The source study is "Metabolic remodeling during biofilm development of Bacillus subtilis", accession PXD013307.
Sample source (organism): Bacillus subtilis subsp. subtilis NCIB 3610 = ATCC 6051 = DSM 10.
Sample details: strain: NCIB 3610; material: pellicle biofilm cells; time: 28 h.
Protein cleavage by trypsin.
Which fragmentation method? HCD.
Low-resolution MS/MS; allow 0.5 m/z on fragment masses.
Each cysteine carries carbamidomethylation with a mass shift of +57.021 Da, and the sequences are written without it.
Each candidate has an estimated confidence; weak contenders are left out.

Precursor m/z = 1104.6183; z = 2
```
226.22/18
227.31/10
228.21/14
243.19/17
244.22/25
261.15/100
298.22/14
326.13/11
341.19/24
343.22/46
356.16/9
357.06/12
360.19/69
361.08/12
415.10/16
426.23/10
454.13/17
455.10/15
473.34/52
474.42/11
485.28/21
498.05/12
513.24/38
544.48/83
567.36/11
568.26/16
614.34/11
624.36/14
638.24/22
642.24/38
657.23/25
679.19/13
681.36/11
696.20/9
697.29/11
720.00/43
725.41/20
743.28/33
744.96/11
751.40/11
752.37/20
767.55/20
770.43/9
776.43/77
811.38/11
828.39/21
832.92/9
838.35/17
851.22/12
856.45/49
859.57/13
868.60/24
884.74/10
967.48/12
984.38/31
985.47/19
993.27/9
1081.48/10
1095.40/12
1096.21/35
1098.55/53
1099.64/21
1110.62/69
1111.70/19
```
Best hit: KVDGLETIQNPENILALVNK, probability 99%
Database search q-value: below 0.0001
From protein: Putative carboxypeptidase YodJ (yodJ, O34866)
Residues: 73-92
Assigned peaks: b2 (228.21) | y2-H2O (243.19) | y2 (261.15) | b3-NH3 (326.13) | b3 (343.22) | y3 (360.19) | y3 M+1 (361.08) | y4 (473.34) | y4 M+1 (474.42) | a5 (485.28) | b5 (513.24) | y5 (544.48) | a6 (614.34) | b6-H2O (624.36) | b6 (642.24) | b13^2+ (720.00) | b7-H2O (725.41) | b7 (743.28) | y7 (770.43) | b14^2+ (776.43) | a8 (828.39) | b8-H2O (838.35) | b8 (856.45) | b9-NH3 (967.48) | b9 (984.38) | b9 M+1 (985.47) | b10-NH3 (1081.48) | b10 (1098.55) | b10 M+1 (1099.64) | y10 (1110.62) | y10 M+1 (1111.70)